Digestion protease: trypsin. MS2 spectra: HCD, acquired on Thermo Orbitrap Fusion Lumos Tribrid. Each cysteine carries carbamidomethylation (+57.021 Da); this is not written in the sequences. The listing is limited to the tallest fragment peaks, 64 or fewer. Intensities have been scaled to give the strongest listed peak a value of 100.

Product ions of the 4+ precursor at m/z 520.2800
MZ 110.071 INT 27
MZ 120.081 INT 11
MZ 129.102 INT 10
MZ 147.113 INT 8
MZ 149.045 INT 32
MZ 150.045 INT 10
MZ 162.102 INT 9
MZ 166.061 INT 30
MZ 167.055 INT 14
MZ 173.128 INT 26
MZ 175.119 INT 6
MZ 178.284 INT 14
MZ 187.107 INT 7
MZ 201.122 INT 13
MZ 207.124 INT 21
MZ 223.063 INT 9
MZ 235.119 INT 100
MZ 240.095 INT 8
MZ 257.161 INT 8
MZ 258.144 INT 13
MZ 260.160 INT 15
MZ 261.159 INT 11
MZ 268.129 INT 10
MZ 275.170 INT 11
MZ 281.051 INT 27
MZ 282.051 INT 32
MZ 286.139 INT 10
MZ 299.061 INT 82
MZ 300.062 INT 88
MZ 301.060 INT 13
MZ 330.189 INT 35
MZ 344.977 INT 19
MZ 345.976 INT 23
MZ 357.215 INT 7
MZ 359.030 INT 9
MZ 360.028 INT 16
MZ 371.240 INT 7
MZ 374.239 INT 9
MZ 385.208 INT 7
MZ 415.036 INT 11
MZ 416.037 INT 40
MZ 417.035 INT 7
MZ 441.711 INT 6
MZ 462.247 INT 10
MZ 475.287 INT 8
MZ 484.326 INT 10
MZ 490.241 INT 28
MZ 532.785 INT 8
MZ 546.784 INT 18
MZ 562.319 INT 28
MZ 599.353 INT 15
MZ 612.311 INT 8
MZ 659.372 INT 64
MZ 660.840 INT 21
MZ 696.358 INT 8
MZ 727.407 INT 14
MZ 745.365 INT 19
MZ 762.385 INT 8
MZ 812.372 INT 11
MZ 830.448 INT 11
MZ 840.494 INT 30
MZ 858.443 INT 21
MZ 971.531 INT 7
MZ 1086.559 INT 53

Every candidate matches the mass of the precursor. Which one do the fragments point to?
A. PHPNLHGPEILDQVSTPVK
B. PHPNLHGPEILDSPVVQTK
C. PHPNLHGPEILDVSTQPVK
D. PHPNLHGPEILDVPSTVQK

The answer is PHPNLHGPEILDVPSTVQK, option D.

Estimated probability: 99%
Peak identities: immonium H 110.071, y1-H2O 129.102, y1 147.113, a2 207.124, b2 235.119, y2-H2O 257.161, y2-NH3 258.144, int PST-H2O 268.129, y2 275.170, int PST 286.139, y6^2 330.189, y3-NH3 357.215, y3 374.239, int VPST 385.208, int HPNL 462.247, y4 475.287, b9^2 490.241, b10^2 546.784, y5 562.319, y6 659.372, b12^2 660.840, b6 696.358